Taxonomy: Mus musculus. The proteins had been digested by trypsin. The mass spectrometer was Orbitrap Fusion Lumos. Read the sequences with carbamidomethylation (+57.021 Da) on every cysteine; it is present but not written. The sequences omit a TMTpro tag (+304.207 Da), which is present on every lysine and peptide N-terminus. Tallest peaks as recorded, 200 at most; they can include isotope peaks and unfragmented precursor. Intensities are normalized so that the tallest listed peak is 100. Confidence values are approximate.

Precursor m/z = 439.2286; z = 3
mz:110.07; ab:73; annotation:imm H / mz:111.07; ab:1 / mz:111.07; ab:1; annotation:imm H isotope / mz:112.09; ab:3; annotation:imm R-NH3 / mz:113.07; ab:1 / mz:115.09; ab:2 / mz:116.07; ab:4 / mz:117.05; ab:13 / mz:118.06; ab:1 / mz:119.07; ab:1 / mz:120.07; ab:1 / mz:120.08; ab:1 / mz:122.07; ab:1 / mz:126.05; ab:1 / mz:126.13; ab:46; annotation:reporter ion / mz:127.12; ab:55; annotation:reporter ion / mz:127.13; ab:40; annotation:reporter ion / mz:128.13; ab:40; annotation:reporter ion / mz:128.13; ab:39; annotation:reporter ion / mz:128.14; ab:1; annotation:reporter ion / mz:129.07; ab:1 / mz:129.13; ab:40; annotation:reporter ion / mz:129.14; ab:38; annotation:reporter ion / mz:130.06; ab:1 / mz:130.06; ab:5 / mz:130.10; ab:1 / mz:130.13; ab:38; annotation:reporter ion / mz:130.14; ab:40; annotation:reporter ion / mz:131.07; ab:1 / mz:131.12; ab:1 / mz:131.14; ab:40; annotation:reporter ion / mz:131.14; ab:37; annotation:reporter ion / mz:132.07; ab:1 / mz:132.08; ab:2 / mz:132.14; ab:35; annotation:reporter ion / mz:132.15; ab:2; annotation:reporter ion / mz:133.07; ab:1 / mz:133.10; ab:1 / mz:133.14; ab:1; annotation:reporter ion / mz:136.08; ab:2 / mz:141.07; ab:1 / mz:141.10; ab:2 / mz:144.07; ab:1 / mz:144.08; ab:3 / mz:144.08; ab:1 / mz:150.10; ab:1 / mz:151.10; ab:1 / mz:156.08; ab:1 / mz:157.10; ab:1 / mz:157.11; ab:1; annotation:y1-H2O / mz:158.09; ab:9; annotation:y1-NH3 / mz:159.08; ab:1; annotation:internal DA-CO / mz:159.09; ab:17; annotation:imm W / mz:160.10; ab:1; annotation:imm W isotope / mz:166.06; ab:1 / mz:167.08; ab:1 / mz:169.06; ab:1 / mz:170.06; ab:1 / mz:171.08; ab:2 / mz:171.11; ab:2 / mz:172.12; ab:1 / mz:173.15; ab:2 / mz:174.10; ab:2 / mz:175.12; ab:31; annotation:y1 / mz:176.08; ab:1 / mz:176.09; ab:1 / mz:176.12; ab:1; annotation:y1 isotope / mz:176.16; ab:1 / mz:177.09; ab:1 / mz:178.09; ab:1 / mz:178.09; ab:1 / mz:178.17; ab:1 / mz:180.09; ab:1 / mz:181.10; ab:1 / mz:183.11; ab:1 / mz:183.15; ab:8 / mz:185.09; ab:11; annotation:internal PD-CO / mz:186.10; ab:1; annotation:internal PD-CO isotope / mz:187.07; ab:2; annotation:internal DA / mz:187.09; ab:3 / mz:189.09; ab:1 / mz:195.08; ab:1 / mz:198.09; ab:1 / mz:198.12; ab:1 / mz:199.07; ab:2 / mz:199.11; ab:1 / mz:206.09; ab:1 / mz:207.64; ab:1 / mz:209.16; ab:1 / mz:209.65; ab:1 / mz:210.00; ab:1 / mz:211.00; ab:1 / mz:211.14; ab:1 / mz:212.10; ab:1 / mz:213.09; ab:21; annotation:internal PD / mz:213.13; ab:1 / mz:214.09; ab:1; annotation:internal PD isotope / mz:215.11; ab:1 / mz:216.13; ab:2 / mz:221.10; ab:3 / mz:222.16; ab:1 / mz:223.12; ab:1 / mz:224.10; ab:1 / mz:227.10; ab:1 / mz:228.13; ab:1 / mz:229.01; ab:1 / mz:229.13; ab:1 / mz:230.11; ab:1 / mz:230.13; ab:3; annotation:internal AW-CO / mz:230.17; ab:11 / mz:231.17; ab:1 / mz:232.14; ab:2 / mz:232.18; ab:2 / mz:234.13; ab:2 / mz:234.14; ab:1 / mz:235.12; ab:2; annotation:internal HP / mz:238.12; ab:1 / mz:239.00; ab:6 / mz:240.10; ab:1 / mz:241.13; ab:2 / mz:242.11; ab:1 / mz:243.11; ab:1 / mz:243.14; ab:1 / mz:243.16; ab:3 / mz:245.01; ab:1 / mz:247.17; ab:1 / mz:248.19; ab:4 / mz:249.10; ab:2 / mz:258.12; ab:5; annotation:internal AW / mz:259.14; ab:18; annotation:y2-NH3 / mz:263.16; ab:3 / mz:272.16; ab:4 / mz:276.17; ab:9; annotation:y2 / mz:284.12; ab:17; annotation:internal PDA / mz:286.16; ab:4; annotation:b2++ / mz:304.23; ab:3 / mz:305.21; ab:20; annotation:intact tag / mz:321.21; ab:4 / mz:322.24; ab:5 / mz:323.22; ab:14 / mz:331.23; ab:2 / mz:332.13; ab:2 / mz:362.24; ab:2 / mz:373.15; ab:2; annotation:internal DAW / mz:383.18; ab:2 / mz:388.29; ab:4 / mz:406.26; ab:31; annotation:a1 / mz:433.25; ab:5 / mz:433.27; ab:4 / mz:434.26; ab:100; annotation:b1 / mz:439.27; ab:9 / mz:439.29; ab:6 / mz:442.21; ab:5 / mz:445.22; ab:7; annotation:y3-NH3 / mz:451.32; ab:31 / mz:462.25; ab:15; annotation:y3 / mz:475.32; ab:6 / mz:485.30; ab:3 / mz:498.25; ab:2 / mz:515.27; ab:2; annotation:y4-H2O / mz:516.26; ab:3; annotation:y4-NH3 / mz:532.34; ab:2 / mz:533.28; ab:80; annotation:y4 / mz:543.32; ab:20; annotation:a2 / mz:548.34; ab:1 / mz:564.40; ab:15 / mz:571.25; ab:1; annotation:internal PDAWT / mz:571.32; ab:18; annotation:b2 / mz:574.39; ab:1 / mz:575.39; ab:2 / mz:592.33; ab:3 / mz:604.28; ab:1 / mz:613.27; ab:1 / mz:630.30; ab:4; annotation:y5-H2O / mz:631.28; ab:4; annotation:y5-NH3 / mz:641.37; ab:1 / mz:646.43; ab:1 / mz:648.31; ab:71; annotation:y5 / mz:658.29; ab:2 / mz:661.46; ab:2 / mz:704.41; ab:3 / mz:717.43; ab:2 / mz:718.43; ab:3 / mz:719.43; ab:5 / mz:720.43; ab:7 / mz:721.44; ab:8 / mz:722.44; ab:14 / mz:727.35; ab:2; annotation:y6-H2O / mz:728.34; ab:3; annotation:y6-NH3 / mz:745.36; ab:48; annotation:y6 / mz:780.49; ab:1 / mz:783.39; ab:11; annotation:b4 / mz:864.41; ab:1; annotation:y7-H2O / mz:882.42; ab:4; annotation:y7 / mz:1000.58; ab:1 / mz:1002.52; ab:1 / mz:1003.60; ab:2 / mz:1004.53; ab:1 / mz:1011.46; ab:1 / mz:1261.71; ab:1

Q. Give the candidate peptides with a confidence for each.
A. EHPDAWTR
How sure: near certain, 99%

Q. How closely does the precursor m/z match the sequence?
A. m/z (calc) = 439.2287; error = -0.1 ppm.